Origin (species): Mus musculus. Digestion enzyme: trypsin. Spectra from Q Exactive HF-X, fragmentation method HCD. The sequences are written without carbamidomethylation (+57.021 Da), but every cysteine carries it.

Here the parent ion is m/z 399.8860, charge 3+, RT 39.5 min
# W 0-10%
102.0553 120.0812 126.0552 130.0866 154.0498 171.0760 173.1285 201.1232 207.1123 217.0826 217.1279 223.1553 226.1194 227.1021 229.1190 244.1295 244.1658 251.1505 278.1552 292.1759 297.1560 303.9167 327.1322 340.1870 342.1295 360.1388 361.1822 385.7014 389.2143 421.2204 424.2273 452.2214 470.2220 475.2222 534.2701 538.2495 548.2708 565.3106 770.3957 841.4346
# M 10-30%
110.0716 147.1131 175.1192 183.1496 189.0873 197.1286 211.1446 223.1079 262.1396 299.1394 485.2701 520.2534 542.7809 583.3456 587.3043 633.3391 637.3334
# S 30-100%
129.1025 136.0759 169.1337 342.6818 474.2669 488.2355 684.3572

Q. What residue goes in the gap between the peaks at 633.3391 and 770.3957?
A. The difference is 137.0566, which corresponds to histidine (H), residue mass 137.0589.

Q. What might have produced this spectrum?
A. IDKAHLMVDR (0.99)

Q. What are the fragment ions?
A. 110.07 is Imm-H | 175.12 is y1 | 201.12 is a2 | 229.12 is b2 | 340.19 is b3-NH3 | 385.70 is y6 2+ | 389.21 is y3 | 421.22 is y7 2+ | 485.27 is y8 2+ | 520.25 is y4 | 534.27 is y9-NH3 2+ | 542.78 is y9 2+ | 565.31 is b5 | 633.34 is y5 | 770.40 is y6 | 841.43 is y7

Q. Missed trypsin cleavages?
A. 1, C-terminal to K3.